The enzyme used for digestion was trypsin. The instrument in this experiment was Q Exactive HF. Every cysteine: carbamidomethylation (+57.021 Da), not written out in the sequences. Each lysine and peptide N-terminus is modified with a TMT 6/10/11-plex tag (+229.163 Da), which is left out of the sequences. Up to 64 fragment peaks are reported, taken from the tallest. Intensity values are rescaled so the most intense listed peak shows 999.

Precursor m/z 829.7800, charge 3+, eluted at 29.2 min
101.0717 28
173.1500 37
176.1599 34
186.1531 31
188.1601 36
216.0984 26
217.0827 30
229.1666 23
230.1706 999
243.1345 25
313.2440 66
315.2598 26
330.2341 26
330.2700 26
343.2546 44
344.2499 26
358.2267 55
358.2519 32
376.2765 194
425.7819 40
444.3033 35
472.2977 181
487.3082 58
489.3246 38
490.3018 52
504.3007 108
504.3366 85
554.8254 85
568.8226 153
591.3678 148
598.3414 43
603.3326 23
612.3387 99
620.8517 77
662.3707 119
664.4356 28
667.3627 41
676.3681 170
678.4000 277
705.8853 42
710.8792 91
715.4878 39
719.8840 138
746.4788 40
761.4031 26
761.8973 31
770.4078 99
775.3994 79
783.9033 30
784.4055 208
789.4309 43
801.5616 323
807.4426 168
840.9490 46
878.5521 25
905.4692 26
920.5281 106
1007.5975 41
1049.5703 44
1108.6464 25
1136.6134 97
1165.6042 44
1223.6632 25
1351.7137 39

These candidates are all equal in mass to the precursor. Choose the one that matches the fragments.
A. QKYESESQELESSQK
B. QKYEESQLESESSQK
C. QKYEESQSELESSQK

C, namely QKYEESQSELESSQK. Count of matched b and y ions: 19 for A, 19 for B and 21 for C.

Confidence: almost certain, 99%
Labelled peaks:
mz,ion
376.2765,y1
504.3366,y2
591.3678,y3
678.4000,y4
807.4426,y5
920.5281,y6
1049.5703,y7
358.2267,b1
715.4878,b2
358.2519,b2^2
878.5521,b3
1007.5975,b4
504.3007,b4^2
568.8226,b5^2
1223.6632,b6
612.3387,b6^2
676.3681,b7^2
719.8840,b8^2
784.4055,b9^2
840.9490,b10^2
905.4692,b11^2
487.3082,y2-17
789.4309,y5-18
603.3326,b6-18^2
667.3627,b7-18^2
710.8792,b8-18^2
775.3994,b9-18^2
330.2341,a1
216.0984,internal SQ
217.0827,internal ES
243.1345,internal EL
101.0717,immonium Q
230.1706,cleaved tag